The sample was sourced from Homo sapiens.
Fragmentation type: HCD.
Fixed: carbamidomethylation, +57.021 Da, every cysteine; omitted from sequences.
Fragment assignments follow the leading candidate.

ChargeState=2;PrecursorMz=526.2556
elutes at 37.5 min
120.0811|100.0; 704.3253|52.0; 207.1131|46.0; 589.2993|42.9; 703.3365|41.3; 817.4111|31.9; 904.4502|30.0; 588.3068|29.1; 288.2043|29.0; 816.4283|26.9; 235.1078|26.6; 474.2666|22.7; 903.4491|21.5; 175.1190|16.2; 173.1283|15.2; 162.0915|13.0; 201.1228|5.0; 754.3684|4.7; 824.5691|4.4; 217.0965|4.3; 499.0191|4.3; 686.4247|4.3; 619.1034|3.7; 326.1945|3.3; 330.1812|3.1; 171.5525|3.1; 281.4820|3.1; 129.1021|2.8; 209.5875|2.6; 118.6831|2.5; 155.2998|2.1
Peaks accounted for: 175.12 -> y1, 288.20 -> y2, 474.27 -> y4, 589.30 -> y5, 704.33 -> y6, 817.41 -> y7, 904.45 -> y8, 235.11 -> b2, 217.10 -> b2-H2O, 330.18 -> b3-H2O, 207.11 -> a2, 173.13 -> internal SL-CO, 201.12 -> internal SL, 120.08 -> imm(F)
Rank 1: FSLDN[+0.9840]GELR
Certainty: high, 99%
PTMs: deamidation on N5
Formula: C45H70N12O17
Theoretical neutral mass: 1050.4982 Da
Explained intensity: 71%
Bond coverage: 7 of 8
From protein: NSFL1 cofactor p47 (NSFL1C, Q9UNZ2)
Residues: 191-199
Protein's organism: Homo sapiens